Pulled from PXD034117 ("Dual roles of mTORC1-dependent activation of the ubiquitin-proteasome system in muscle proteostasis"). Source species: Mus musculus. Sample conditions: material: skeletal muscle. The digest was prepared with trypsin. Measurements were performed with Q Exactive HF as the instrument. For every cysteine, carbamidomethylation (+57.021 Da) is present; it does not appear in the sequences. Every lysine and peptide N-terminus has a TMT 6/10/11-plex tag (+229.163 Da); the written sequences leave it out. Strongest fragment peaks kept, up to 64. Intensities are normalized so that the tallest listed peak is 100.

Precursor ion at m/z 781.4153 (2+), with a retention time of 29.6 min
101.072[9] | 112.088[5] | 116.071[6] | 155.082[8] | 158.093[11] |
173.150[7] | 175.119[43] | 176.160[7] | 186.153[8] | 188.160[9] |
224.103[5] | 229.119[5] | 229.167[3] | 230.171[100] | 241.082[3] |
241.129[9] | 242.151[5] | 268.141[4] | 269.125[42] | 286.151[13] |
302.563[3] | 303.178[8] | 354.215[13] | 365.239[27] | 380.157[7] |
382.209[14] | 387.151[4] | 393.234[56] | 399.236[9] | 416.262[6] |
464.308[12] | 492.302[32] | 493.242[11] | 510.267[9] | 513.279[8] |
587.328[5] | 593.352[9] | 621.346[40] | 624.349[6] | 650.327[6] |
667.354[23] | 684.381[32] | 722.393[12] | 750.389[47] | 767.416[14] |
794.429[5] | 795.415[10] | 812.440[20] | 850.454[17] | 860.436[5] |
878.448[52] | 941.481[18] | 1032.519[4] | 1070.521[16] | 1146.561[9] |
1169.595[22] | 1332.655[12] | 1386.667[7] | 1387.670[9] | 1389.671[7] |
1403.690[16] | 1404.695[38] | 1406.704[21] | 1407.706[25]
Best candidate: YVEEQPGNLQR
Est. probability: 99%
Mass error: +3.9 ppm
Intensity explained: 75%
Bond coverage: 10 of 10
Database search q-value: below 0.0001
Species: Mus musculus
Observed mass: 1560.816 Da
Ions assigned: immonium Q (101.072), immonium R-17 (112.088), internal PG (155.082), y1-17 (158.093), y1 (175.119), internal VE (229.119), cleaved tag (230.171), internal LQ (242.151), internal PGN (269.125), y2-17 (286.151), y2 (303.178), a1 (365.239), internal PGNL (382.209), internal EEQ (387.151), b1 (393.234), y3-17 (399.236), y3 (416.262), a2 (464.308), b2 (492.302), internal PGNLQ (510.267), y4-17 (513.279), y5 (587.328), a3 (593.352), b3 (621.346), y6-17 (667.354), y6 (684.381), a4 (722.393), b4 (750.389), y7-17 (795.415), y7 (812.440), a5 (850.454), b5-18 (860.436), b5 (878.448), y8 (941.481), b7 (1032.519), y9 (1070.521), b8 (1146.561), y10 (1169.595)